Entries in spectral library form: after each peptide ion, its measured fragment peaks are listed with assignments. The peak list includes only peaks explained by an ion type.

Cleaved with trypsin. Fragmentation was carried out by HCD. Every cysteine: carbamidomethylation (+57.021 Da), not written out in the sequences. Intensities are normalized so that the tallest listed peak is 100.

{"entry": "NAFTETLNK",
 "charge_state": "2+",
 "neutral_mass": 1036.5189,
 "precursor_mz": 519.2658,
 "msms": [[158.092, 100.0, "a2"], [705.378, 75.1, "y6"], [852.444, 67.6, "y7"], [261.155, 51.5, "y2"], [186.087, 41.4, "b2"], [475.286, 36.5, "y4"], [333.155, 25.6, "b3"], [604.329, 24.1, "y5"], [374.239, 23.8, "y3"], [147.113, 19.4, "y1"], [332.147, 13.4, "int TET"], [586.321, 11.2, "y5-H2O"], [244.129, 11.2, "y2-NH3"], [314.135, 9.9, "int TET-H2O"], [316.129, 8.8, "b3-NH3"], [834.438, 8.6, "y7-H2O"], [479.216, 5.1, "int FTET"], [329.180, 4.5, "int TLN"], [315.143, 3.6, "b3-H2O"]]}
Probability: 99%

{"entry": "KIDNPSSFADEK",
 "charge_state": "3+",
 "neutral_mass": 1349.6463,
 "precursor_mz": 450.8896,
 "msms": [[454.229, 100.0, "b4-NH3"], [471.256, 85.6, "b4"], [258.144, 85.1, "y2-H2O"], [696.317, 81.8, "y6"], [276.155, 77.4, "y2"], [462.219, 64.4, "y4"], [147.113, 37.3, "y1"], [391.181, 34.1, "y3"], [609.282, 34.1, "y5"], [357.210, 15.2, "b3"], [783.354, 13.9, "y7"], [319.170, 11.2, "b6-H2O 2+"], [340.183, 6.9, "b3-NH3"], [334.141, 6.6, "int FAD"], [421.172, 6.3, "int SFAD"], [339.201, 6.3, "b3-H2O"]]}
Probability: 99%

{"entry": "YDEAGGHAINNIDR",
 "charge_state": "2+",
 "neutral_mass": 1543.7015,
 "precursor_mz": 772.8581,
 "msms": [[815.436, 100.0, "y7"], [1066.536, 68.3, "y10"], [744.398, 58.4, "y6"], [175.119, 56.3, "y1"], [631.316, 51.5, "y5"], [279.097, 45.8, "b2"], [569.292, 34.7, "y11 2+"], [1009.518, 31.9, "y9"], [1137.569, 30.0, "y11"], [730.279, 29.8, "b7"], [952.497, 28.7, "y8"], [408.139, 27.5, "b3"], [476.750, 26.8, "y8 2+"], [633.811, 26.0, "y12 2+"], [764.353, 25.0, "precursor-NH3 2+"], [624.806, 24.9, "y12-H2O 2+"], [702.281, 23.9, "a7"], [801.316, 23.8, "b8"], [691.825, 21.8, "y13 2+ isotope"], [533.770, 18.3, "y10 2+"], [251.101, 17.6, "a2"], [691.327, 16.9, "y13 2+"], [763.855, 14.6, "precursor-H2O 2+"], [517.270, 14.4, "y4"], [1266.634, 11.3, "y12"], [323.148, 10.7, "int AGGH"], [245.077, 9.9, "int DE"], [290.147, 9.2, "y2"], [914.414, 8.9, "b9"], [252.109, 7.9, "int GGH"], [316.114, 7.1, "int DEA"], [228.135, 4.4, "int IN"], [403.231, 4.3, "y3"], [505.270, 4.2, "y9 2+"], [1142.492, 4.1, "b11"], [158.092, 3.7, "y1-NH3"], [798.416, 3.5, "y7-NH3"], [614.293, 3.2, "y5-NH3"], [266.125, 3.2, "int GHA"], [273.119, 3.1, "y2-NH3"], [209.104, 3.0, "int HA"], [1370.602, 3.0, "b13"], [1028.454, 3.0, "b10"], [1381.658, 2.9, "y13"], [195.088, 2.9, "int GH"]]}
Probability: 99%

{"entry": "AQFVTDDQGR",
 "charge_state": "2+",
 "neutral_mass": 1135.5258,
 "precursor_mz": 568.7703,
 "msms": [[937.436, 100.0, "y8"], [691.299, 88.4, "y6"], [200.103, 80.1, "b2"], [790.369, 51.8, "y7"], [360.198, 38.8, "y3"], [183.076, 35.6, "b2-NH3"], [475.224, 32.6, "y4"], [347.172, 21.5, "b3"], [590.252, 16.5, "y5"], [219.149, 14.6, "int FV-CO"], [175.119, 7.7, "y1"], [330.144, 7.3, "b3-NH3"], [1048.468, 6.9, "y9-NH3"], [232.140, 3.5, "y2"], [342.189, 2.9, "y3-H2O"], [247.144, 2.7, "int FV"], [772.350, 2.5, "y7-H2O"], [172.108, 2.4, "a2"], [674.266, 2.4, "y6-NH3"], [343.172, 2.3, "y3-NH3"], [158.092, 1.5, "y1-NH3"]]}
Probability: 99%

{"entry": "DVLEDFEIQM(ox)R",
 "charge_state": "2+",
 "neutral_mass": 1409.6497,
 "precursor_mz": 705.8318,
 "msms": [[215.102, 100.0, "b2"], [187.108, 97.9, "a2"], [890.437, 80.1, "y7-CH4SO"], [1019.478, 66.9, "y8-CH4SO"], [954.434, 54.8, "y7"], [775.407, 46.2, "y6-CH4SO"], [1083.474, 37.7, "y8"], [839.406, 31.6, "y6"], [1132.565, 31.6, "y9-CH4SO"], [243.134, 30.0, "int LE"], [358.160, 30.0, "int LED"], [692.339, 29.1, "y5"], [563.296, 28.7, "y4"], [450.213, 28.6, "y3"], [215.137, 27.2, "int LE-CO"], [499.298, 26.7, "y4-CH4SO"], [628.339, 24.7, "y5-CH4SO"], [328.187, 24.5, "b3"], [386.214, 19.6, "y3-CH4SO"], [1196.562, 14.2, "y9"], [175.119, 13.3, "y1"], [322.155, 10.6, "y2"], [392.144, 9.9, "int EDF"], [1065.470, 8.0, "y8-H2O"], [245.077, 6.8, "int ED"], [457.232, 5.8, "b4"], [235.108, 5.6, "int DF-CO"], [277.119, 5.5, "int FE"], [1066.459, 5.5, "y8-NH3"], [258.156, 5.1, "y2-CH4SO"], [263.103, 5.0, "int DF"], [936.417, 2.8, "y7-H2O"], [521.190, 2.3, "int EDFE"], [937.405, 2.3, "y7-NH3"], [719.323, 2.2, "b6"], [572.256, 1.9, "b5"], [505.231, 1.8, "int LEDF"], [674.325, 1.7, "y5-H2O"], [158.092, 1.6, "y1-NH3"], [374.136, 1.6, "int EDF-H2O"]]}
Probability: 99%